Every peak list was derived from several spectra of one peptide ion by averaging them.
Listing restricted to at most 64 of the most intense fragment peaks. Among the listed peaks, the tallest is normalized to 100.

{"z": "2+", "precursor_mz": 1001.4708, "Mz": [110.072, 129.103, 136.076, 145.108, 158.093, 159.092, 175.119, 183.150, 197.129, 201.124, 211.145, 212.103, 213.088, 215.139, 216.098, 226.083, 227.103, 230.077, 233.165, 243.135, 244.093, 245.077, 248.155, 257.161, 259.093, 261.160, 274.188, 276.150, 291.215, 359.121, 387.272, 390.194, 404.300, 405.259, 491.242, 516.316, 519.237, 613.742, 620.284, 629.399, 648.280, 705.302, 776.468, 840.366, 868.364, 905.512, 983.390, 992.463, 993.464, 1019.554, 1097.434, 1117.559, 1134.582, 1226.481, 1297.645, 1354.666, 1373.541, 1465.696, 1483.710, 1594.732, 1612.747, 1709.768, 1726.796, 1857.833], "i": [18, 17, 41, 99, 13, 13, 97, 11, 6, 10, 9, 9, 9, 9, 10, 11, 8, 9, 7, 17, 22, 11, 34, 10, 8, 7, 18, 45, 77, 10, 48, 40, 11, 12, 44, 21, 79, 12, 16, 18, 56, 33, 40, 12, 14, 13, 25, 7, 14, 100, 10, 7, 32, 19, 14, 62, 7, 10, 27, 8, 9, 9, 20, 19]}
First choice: (itraq4)-MNEEGYDNEFLELVR (99%)
Modifications: an iTRAQ 4-plex tag on the N-terminus
Monoisotopic mass: 2000.9271 Da
Explained intensity: 83%
Residues the ladder does not order: none
Matched peaks: 136.076 -> Imm-Y, 145.108 -> tag ion, 158.093 -> y(1)-NH3+, 175.119 -> y(1)+, 215.139 -> internal-LE-CO, 216.098 -> internal-NE-CO, 226.083 -> internal-NE-H2O, 230.077 -> internal-DN, 233.165 -> internal-FL-CO, 243.135 -> internal-LE, 244.093 -> internal-NE, 248.155 -> a(1)+, 257.161 -> y(2)-NH3+, 259.093 -> internal-EE, 261.160 -> internal-FL, 274.188 -> y(2)+, 276.150 -> b(1)+, 359.121 -> internal-DNE, 387.272 -> y(3)+, 390.194 -> b(2)+, 491.242 -> a(3)+, 516.316 -> y(4)+, 519.237 -> b(3)+, 620.284 -> a(4)+, 629.399 -> y(5)+, 648.280 -> b(4)+, 705.302 -> b(5)+, 776.468 -> y(6)+, 840.366 -> a(6)+, 868.364 -> b(6)+, 905.512 -> y(7)+, 983.390 -> b(7)+, 992.463 -> precursor-H2O++, 1019.554 -> y(8)+, 1097.434 -> b(8)+, 1117.559 -> y(9)-NH3+, 1134.582 -> y(9)+, 1226.481 -> b(9)+, 1297.645 -> y(10)+, 1354.666 -> y(11)+, 1373.541 -> b(10)+, 1465.696 -> y(12)-H2O+, 1483.710 -> y(12)+, 1594.732 -> y(13)-H2O+, 1612.747 -> y(13)+, 1709.768 -> y(14)-NH3+, 1726.796 -> y(14)+

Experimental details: Organism(s): Plasmodium falciparum. Precursor fragmentation: HCD.